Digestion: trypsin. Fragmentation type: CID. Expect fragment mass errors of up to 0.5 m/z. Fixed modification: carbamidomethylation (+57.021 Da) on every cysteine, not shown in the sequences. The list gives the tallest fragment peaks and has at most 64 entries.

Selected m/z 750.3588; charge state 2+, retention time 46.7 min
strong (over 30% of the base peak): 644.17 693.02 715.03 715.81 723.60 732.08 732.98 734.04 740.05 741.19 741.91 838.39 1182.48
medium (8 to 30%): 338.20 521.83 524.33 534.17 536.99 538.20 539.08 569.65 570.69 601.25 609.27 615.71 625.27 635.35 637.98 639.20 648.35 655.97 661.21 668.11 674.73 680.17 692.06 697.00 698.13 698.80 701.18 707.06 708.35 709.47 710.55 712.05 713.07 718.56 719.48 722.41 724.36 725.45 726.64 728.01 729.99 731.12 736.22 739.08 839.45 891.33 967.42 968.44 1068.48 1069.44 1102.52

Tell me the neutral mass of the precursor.
M = (m/z − 1.00728) × 2 = 1498.703 Da.

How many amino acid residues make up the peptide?
It has 13 residues.

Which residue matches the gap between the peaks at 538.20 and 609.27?
Gap of 71.07 observed, consistent with residue mass 71.04 for alanine (A).

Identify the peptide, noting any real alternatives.
FGINTENDATVYR
Confidence: very high, 99%
Alternative assignments: none close

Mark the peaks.
338.20 [y2], 538.20 [y4], 609.27 [y5], 648.35 [y11^2+], 724.36 [y6], 725.45 [y6 isotope], 741.19 [precursor-H2O^2+], 838.39 [y7], 839.45 [y7 isotope], 891.33 [b8], 967.42 [y8], 968.44 [y8 isotope], 1068.48 [y9], 1069.44 [y9 isotope], 1182.48 [y10]

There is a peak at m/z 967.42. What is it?
Peak m/z 967.42 -> y8: the last 8 residues (ENDATVYR), charge 1+.